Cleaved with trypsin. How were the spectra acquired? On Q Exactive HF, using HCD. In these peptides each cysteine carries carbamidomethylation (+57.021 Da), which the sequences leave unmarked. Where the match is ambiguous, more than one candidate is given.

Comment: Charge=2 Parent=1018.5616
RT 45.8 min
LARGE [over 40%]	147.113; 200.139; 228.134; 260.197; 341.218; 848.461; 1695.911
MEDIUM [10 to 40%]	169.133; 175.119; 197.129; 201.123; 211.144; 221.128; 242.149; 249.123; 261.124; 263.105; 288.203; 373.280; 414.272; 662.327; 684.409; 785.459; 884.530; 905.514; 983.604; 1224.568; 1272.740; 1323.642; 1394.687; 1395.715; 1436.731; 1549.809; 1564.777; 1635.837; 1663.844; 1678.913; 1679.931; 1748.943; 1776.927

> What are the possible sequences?
NLLPYYPFRDDGLVILK [0.99]

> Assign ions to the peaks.
- 147.11: y(1)
- 200.14: a(2)
- 211.14: internal LP
- 228.13: b(2)
- 260.20: y(2)
- 261.12: internal PY
- 341.22: b(3)
- 373.28: y(3)
- 848.46: y(14)²⁺
- 1272.74: y(11)
- 1564.78: b(13)
- 1663.84: b(14)
- 1695.91: y(14)
- 1748.94: a(15)
- 1776.93: b(15)

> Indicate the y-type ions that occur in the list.
y1, y2, y3, y11 and y14.

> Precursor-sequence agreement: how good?
Taking 1018.5644 as the calculated m/z, the error equals -2.7 ppm.

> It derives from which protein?
Lipoxygenase domain-containing protein (pdam_00004228, A0A3M6UG69, Pocillopora damicornis), residues 495 to 511 (shared; other genes: 1).

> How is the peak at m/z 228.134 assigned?
At m/z 228.134: b(2), corresponding to the first 2 residues (NL), charge 1+.